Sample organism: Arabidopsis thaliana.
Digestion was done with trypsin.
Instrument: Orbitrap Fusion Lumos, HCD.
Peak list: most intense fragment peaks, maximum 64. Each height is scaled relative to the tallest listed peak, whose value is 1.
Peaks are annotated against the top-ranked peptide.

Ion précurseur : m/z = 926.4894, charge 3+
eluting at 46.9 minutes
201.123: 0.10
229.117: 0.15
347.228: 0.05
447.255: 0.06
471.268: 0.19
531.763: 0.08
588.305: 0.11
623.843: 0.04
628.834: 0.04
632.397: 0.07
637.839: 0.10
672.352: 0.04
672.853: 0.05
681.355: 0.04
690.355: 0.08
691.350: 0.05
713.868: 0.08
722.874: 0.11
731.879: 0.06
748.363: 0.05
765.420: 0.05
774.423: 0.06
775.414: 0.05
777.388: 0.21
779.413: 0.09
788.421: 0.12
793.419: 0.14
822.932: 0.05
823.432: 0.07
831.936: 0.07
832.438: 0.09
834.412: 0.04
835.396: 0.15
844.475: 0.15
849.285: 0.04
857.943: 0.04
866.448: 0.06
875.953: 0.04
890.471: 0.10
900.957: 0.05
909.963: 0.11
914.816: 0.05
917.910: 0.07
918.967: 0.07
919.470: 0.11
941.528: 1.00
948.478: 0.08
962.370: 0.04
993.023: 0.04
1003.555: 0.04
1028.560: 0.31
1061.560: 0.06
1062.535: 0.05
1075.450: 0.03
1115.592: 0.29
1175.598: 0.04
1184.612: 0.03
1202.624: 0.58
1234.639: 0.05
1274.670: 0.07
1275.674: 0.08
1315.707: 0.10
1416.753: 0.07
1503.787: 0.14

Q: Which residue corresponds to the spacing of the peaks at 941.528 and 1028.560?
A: The difference is 87.032, which corresponds to serine (S), residue mass 87.032.

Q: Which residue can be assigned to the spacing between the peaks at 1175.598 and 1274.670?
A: The spacing comes out at 99.072. That corresponds to valine (V), residue mass 99.068.

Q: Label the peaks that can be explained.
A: y3 +SLK 347.228; y6 +ATL 632.397; y8 +PD 844.475; y9 +P 941.528; y9²⁺ 471.268; y10 +S 1028.560; y11 +S 1115.592; y12 +S 1202.624; y13 +L 1315.707; y14 +T 1416.753; y15 +S 1503.787; y20²⁺ 993.023; y21²⁺ +H 1061.560; b2 +EV 229.117; b7 793.419; b8 +P 890.471; b10²⁺ +GD 531.763; b11 +L 1175.598; b11²⁺ 588.305; b12 +V 1274.670; b12²⁺ 637.839; b13²⁺ +S 681.355; b14²⁺ +T 731.879; b15²⁺ +L 788.421; b16²⁺ +S 831.936; b18²⁺ +SS 918.967; y12-H2O 1184.612; b7-H2O 775.414; b12-H2O²⁺ 628.834; b13-H2O²⁺ 672.352; b14-H2O²⁺ 722.874; b15-H2O²⁺ 779.413; b16-H2O²⁺ 822.932; b17-H2O²⁺ 866.448; b18-H2O²⁺ 909.963; a2 201.123; a7 765.420; b13-H2O²⁺ iso1 672.853; b16-H2O²⁺ iso1 823.432; b16²⁺ iso1 832.438; b18²⁺ iso1 919.470; b12 iso1 1275.674

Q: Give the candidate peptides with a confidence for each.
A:
1. EVIKGEHPGDLVSTLSSSPPDATLSLK (very strong, 99%)

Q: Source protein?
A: MDIS1-interacting receptor like kinase 2 (MIK2, Q8VZG8), residues 972 to 998 (not unique: other genes encoding it, 4).